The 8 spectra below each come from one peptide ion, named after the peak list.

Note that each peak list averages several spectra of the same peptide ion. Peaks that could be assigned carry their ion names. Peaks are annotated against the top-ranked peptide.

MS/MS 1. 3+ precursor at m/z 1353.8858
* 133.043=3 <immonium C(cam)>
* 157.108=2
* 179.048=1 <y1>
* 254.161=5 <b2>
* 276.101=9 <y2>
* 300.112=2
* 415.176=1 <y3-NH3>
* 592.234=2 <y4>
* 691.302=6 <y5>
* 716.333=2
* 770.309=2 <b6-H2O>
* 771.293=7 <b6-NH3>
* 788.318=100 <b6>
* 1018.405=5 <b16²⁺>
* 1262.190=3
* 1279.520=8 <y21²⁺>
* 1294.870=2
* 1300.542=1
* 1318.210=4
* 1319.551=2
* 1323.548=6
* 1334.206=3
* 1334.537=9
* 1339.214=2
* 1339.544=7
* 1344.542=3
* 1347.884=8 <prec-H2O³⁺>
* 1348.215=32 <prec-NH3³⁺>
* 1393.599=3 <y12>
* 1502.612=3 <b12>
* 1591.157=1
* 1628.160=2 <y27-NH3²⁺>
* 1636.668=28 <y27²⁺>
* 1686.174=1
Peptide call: RPVC[Carbamidomethyl]C[Carbamidomethyl]DPC[Carbamidomethyl]SLQEGC[Carbamidomethyl]C[Carbamidomethyl]RPITC[Carbamidomethyl]C[Carbamidomethyl]PSSC[Carbamidomethyl]TAVVC[Carbamidomethyl]RPC[Carbamidomethyl]
P(correct): 0.90

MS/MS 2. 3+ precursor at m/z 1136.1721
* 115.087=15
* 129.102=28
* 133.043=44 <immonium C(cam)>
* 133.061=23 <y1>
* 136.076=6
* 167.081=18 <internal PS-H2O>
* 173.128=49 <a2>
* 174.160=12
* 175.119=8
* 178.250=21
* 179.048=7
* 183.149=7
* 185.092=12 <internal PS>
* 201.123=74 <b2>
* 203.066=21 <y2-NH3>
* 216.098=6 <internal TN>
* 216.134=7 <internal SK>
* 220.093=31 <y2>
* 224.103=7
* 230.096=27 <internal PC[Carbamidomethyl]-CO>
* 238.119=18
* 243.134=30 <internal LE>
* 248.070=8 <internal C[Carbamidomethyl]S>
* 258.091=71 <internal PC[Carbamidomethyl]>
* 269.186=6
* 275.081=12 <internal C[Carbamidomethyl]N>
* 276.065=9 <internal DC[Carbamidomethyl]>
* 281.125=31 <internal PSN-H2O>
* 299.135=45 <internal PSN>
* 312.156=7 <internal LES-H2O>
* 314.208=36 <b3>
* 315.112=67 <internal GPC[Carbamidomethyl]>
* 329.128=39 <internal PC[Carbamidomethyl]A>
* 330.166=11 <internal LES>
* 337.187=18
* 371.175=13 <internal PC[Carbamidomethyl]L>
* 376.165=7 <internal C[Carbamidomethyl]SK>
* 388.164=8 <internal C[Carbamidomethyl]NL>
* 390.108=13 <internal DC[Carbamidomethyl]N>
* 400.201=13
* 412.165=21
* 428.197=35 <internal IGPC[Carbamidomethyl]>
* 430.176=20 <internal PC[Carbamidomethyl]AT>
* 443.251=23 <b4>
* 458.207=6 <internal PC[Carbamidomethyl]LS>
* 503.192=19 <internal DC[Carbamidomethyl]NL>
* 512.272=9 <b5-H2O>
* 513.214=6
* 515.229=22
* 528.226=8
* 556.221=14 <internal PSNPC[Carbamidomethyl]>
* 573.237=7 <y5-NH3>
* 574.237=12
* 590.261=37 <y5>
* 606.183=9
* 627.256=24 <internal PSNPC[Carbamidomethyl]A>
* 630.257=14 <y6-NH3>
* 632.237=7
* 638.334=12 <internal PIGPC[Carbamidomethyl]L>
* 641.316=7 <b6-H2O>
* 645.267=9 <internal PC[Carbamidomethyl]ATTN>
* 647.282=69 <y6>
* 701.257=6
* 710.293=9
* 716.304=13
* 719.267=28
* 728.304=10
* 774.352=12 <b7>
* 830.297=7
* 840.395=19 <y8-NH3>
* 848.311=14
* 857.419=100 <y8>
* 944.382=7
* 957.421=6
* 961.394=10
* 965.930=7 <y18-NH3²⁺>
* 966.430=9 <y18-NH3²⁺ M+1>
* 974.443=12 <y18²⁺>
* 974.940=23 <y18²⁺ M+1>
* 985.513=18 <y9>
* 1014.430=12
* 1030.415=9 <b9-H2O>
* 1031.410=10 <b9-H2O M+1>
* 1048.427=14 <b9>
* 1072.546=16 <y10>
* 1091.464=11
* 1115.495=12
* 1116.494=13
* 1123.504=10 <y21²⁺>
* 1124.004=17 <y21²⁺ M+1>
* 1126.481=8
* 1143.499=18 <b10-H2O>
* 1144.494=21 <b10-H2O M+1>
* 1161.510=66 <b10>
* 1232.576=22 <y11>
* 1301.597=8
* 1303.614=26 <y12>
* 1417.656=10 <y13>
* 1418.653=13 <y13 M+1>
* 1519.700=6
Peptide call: SLLESEDC[Carbamidomethyl]NLPSNPC[Carbamidomethyl]ATTNAC[Carbamidomethyl]SKPIGPC[Carbamidomethyl]LSN
P(correct): 0.99

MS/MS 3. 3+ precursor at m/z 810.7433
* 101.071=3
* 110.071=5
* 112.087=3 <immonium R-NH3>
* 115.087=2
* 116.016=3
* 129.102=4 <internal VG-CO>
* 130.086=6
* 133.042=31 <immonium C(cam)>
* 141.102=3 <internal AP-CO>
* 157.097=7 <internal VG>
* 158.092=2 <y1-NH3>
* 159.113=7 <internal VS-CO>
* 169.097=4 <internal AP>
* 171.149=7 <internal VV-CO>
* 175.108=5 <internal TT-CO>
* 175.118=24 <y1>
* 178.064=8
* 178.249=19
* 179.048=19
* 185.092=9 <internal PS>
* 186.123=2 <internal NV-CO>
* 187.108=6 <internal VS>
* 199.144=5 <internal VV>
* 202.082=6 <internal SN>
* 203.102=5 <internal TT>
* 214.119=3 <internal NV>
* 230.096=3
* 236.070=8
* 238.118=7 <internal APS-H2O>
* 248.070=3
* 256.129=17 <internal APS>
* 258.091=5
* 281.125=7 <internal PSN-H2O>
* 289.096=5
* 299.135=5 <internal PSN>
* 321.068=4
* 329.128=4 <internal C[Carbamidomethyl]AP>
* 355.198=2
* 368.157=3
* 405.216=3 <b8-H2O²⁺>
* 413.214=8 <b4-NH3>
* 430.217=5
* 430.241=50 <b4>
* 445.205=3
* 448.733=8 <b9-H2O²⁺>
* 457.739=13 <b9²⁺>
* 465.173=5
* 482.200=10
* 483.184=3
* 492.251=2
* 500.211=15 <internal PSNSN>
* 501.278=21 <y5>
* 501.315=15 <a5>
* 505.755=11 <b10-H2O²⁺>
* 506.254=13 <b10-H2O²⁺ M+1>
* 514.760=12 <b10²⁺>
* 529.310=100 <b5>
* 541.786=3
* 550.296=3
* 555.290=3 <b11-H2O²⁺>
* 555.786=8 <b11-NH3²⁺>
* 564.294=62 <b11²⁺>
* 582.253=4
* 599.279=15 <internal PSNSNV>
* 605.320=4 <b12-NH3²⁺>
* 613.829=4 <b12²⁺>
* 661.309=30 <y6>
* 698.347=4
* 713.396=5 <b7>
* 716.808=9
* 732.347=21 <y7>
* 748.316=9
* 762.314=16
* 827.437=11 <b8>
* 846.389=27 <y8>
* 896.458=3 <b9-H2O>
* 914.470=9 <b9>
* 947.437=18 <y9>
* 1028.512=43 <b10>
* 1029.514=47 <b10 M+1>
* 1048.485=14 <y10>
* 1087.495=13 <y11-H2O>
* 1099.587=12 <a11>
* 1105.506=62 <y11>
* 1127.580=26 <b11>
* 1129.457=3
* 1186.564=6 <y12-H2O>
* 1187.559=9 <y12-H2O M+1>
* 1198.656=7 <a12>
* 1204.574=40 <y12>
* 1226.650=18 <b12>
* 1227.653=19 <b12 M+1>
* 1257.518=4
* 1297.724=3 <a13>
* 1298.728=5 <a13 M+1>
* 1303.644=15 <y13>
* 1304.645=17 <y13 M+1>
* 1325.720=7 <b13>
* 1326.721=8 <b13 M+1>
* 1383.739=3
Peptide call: RVSSVPSNSNVVVGTTNAC[Carbamidomethyl]APSAR
P(correct): 0.99

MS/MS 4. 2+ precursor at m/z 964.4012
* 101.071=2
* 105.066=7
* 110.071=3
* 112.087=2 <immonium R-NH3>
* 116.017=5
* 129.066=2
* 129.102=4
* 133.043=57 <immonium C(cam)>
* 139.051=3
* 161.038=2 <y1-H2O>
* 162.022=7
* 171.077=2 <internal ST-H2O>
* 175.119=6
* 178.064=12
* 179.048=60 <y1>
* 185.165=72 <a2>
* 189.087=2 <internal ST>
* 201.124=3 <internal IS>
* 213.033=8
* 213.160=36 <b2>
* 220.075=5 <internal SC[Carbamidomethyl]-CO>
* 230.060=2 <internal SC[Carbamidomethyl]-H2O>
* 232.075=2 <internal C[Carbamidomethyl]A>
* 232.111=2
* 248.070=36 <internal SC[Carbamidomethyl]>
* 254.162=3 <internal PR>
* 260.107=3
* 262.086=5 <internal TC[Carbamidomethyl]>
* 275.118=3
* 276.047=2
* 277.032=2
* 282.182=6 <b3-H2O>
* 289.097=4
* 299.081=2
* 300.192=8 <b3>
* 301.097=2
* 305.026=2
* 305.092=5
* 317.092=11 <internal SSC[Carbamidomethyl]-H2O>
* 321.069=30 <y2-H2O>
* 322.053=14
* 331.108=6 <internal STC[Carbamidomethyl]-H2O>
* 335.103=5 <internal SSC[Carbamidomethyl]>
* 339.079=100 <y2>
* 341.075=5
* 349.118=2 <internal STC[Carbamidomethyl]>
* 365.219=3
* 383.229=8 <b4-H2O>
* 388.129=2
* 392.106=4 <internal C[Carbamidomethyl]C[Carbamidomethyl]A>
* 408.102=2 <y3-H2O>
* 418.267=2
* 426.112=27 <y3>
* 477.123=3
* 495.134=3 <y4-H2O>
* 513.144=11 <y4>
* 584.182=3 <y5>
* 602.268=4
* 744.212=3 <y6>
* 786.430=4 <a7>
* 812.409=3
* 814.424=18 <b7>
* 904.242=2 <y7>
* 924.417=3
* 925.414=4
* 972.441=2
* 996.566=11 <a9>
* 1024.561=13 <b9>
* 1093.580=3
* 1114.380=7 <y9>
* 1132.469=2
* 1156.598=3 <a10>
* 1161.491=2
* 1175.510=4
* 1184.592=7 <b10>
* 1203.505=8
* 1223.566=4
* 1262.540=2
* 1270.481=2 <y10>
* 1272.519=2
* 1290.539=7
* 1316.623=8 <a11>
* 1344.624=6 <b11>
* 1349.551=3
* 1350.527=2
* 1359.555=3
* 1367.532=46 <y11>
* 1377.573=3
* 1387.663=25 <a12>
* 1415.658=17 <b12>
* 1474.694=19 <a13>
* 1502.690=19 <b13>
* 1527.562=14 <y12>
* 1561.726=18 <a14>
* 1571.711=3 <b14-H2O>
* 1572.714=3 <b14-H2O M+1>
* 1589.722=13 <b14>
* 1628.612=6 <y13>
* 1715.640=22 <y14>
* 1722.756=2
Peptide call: VISTC[Carbamidomethyl]PRPLC[Carbamidomethyl]C[Carbamidomethyl]ASSC[Carbamidomethyl]C[Carbamidomethyl]
P(correct): 0.99

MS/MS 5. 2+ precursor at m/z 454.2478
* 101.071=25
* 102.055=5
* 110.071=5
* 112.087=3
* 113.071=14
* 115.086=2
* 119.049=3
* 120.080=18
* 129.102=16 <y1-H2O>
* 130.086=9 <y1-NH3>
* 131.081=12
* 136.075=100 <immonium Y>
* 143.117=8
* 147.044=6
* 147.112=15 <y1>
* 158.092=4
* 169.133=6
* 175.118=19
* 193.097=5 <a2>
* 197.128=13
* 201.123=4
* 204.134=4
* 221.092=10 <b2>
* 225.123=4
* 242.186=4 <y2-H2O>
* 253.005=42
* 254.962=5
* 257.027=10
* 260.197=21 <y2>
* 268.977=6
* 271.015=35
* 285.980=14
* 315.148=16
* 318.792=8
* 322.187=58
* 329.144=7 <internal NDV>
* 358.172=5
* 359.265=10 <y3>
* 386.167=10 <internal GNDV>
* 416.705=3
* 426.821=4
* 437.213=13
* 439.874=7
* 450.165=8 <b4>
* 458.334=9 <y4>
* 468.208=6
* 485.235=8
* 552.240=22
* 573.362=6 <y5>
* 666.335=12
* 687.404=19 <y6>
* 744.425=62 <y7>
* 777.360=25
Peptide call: YGNDVVLK
P(correct): 0.99

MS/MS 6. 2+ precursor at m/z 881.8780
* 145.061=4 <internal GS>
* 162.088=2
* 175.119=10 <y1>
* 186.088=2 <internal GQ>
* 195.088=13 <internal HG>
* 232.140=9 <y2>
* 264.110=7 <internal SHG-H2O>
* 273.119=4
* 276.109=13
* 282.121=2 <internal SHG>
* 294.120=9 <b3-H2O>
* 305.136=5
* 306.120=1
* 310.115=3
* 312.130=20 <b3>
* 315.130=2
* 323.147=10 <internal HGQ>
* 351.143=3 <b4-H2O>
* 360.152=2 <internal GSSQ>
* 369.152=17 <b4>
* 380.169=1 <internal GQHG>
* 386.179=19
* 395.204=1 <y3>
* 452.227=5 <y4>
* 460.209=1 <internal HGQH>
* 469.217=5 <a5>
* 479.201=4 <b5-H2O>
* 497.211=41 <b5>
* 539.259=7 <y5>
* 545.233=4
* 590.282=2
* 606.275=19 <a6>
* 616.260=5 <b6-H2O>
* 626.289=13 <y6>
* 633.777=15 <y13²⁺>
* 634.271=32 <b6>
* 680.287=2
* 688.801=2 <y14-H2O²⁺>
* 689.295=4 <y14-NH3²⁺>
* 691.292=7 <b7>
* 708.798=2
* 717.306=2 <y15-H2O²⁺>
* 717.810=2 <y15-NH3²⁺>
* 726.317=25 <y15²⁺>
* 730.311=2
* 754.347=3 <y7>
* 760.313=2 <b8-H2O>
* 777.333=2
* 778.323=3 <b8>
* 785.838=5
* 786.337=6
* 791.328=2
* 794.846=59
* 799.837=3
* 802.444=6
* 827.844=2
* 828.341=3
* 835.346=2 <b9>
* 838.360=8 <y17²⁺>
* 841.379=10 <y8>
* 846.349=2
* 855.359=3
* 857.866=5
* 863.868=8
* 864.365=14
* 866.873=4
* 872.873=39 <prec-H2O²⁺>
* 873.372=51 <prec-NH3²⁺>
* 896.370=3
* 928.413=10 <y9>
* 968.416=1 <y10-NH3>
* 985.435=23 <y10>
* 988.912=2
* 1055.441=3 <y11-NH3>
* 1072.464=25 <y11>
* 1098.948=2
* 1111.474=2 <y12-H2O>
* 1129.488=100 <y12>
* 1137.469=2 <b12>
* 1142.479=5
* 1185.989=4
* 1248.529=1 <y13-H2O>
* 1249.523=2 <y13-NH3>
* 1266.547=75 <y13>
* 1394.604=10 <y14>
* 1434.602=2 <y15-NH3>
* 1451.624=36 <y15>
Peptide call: SSHGQHGSGSSQSSGYGR
P(correct): 0.99

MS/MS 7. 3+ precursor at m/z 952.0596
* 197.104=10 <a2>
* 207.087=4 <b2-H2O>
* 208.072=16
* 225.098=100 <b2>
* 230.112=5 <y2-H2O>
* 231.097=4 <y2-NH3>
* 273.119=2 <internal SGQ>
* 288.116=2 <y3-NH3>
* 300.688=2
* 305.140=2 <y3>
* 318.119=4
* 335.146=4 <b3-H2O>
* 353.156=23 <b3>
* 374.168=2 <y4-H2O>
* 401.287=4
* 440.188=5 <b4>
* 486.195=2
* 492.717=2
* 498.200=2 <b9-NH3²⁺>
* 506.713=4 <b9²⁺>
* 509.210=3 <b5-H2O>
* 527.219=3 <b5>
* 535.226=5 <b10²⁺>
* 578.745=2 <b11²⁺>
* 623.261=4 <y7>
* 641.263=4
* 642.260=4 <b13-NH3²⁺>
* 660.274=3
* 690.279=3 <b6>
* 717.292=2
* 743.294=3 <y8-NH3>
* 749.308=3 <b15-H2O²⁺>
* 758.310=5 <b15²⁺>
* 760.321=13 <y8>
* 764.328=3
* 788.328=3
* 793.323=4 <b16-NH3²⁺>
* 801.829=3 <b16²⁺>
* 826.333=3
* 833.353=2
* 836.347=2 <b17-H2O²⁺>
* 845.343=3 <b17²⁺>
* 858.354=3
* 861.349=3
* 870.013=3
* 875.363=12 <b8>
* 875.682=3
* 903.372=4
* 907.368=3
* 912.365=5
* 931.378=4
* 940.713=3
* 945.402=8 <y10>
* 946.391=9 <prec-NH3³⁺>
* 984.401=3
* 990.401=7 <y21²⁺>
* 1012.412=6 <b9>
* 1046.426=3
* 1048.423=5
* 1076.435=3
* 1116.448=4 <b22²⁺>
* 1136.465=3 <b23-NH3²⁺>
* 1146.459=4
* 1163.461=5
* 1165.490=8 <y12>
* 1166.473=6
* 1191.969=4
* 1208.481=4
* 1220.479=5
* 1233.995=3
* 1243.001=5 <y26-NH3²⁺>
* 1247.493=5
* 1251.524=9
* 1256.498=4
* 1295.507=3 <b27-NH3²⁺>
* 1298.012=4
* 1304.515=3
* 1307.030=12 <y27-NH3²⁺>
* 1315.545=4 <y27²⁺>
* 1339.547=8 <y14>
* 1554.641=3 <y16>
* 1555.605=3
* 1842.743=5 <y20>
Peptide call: SHQSSYGQHGSGSSQSSGYGQHGSSSGQT
P(correct): 0.99

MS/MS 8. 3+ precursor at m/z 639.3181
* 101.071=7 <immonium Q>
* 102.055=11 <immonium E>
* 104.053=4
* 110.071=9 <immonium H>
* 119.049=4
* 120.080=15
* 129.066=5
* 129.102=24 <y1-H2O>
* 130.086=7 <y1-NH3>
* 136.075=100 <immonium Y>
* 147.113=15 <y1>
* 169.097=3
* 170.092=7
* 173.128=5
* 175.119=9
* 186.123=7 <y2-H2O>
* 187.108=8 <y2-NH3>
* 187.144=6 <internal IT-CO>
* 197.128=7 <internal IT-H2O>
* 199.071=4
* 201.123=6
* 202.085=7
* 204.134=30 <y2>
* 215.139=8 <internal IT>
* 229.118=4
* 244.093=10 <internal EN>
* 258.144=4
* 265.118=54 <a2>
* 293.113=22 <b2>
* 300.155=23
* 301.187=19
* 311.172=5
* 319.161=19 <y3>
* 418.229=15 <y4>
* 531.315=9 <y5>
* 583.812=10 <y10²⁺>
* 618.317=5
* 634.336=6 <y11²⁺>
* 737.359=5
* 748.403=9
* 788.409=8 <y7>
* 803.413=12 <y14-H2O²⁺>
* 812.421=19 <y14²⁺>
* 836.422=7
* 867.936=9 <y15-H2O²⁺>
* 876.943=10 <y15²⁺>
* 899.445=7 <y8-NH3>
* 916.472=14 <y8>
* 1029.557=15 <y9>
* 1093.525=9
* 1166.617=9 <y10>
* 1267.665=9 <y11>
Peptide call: YEENITHLQEQIVDGK
P(correct): 0.99

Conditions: In terms of species, the sample is from Homo sapiens. How were the ions fragmented? By HCD.